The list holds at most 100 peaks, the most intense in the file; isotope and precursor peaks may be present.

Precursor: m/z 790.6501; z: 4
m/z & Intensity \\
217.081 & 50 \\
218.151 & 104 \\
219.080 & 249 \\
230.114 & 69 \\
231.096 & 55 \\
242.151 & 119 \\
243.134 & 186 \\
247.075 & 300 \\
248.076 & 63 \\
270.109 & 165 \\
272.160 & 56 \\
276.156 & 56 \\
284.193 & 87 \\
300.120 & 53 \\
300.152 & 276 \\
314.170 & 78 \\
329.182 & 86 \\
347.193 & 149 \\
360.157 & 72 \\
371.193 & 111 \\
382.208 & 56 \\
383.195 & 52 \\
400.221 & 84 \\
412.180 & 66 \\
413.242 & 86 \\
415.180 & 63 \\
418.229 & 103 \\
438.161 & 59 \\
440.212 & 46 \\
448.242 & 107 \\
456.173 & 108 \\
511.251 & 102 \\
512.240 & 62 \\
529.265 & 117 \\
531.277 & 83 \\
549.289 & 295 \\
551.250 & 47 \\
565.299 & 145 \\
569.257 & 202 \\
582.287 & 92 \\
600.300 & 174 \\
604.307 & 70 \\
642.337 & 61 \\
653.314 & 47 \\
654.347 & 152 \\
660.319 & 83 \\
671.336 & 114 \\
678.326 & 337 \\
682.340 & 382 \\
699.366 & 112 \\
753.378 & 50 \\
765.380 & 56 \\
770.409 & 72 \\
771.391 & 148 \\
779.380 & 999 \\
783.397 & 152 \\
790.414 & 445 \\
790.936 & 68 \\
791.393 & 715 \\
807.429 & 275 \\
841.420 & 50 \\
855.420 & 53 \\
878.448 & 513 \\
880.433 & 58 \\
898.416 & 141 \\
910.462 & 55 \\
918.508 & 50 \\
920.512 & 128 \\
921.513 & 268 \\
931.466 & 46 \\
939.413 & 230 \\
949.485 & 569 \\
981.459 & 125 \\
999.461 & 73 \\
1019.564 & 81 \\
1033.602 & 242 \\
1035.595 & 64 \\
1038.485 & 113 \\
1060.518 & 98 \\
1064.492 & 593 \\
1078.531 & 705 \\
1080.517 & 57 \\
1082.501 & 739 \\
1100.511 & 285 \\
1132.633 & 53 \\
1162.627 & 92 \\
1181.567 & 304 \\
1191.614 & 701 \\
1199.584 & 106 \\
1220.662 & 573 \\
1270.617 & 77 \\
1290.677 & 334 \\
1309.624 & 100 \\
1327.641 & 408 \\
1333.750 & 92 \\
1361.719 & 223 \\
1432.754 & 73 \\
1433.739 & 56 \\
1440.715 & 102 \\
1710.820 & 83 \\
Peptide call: GPDGELITDTTVAGLESAAAVIEAVTETTEAK
Probability correct: 99%
Modifications: none; Bonds covered: 25 of 31; Protein: 3-hydroxybutyryl-CoA dehydrogenase (mmgB2, A0ABY3YYY7); Taxon: Streptomyces rimosus; Order taken from the database: G1-D3, G4-E5, E16-A18, A31-K32
Identified fragments:
218.151	y2
347.193	y3
448.242	y4
549.289	y5
678.326	y6
779.380	y7
878.448	y8
949.485	y9
1078.531	y10
1191.614	y11
1290.677	y12
1361.719	y13
1432.754	y14
270.109	b3
456.173	b5
569.257	b6
682.340	b7
783.397	b8
898.416	b9
999.461	b10
1100.511	b11
1199.584	b12
1270.617	b13
1327.641	b14
1440.715	b15
329.182	y3-H2O
531.277	y5-H2O
660.319	y6-H2O
1060.518	y10-H2O
438.161	b5-H2O
551.250	b6-H2O
765.380	b8-H2O
981.459	b10-H2O
1082.501	b11-H2O
1181.567	b12-H2O
1309.624	b14-H2O
654.347	a7
217.081	int TD
230.114	int SAA
231.096	int TE
242.151	int AGL
243.134	int EL
272.160	int TVA
314.170	int IEA
371.193	int AGLE
413.242	int GELI
415.180	int DGEL

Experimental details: The origin of the sample is Streptomyces rimosus subsp. rimosus. Sample conditions: material: cells. Proteins were digested with trypsin. Measured on Q Exactive HF. Peaks come from MaxQuant's processed lists, in which most multiply charged fragments are given as 1+.